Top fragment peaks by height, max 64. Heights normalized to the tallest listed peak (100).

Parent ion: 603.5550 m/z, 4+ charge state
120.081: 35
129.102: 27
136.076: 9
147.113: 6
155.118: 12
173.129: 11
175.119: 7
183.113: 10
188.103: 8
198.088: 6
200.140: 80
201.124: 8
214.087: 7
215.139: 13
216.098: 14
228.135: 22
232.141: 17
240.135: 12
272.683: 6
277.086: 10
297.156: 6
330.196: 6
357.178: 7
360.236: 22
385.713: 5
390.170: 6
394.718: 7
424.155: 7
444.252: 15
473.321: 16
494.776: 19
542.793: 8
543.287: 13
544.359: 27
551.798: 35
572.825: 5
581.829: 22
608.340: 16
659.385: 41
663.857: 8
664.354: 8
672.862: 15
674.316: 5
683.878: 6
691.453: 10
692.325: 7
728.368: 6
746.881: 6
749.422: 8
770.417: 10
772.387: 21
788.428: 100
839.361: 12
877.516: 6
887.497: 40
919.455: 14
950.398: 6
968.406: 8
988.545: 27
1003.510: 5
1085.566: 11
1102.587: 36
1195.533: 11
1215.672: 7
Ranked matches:
1. NIEKGTEFM(ox)EINTVEDAIKGR isolated at M+1 (confident)
Mods: oxidation on M9; Monoisotopic mass: 2409.1846 Da; Explained intensity: 80%; Bond coverage: 16 of 20; Observed mass: 2410.191 Da (M+1 peak)
Identified fragments: Imm-F = 120.081 | internal TV-CO = 173.129 | y(1) = 175.119 | internal TV-H2O = 183.113 | internal NT-CO = 188.103 | internal NT-H2O = 198.088 | a(2) = 200.140 | internal TV = 201.124 | internal NT = 216.098 | b(2) = 228.135 | y(2) = 232.141 | y(5)(2+) = 272.683 | internal M(ox)E = 277.086 | y(6)(2+) = 330.196 | b(3) = 357.178 | y(3) = 360.236 | y(7)-H2O(2+) = 385.713 | internal M(ox)EI = 390.170 | y(7)(2+) = 394.718 | internal EFM(ox) = 424.155 | y(8)(2+) = 444.252 | y(4) = 473.321 | y(9)(2+) = 494.776 | y(10)-H2O(2+) = 542.793 | y(10)-NH3(2+) = 543.287 | y(5) = 544.359 | y(10)(2+) = 551.798 | y(11)(2+) = 608.340 | y(6) = 659.385 | y(12)-H2O(2+) = 663.857 | y(12)-NH3(2+) = 664.354 | y(12)(2+) = 672.862 | y(19)(3+) = 728.368 | y(7)-H2O = 770.417 | b(7) = 772.387 | y(7) = 788.428 | y(8) = 887.497 | b(8) = 919.455 | y(9) = 988.545 | y(10)-NH3 = 1085.566 | y(10) = 1102.587 | b(10) = 1195.533 | y(11) = 1215.672

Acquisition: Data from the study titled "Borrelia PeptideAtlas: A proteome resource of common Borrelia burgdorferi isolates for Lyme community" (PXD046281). The biological material was derived from Borreliella burgdorferi. Sample conditions: run type: fraction series; strain: B31-5A4; extract: total proteome, high pH reversed-phase fractionation; fraction: fraction 1.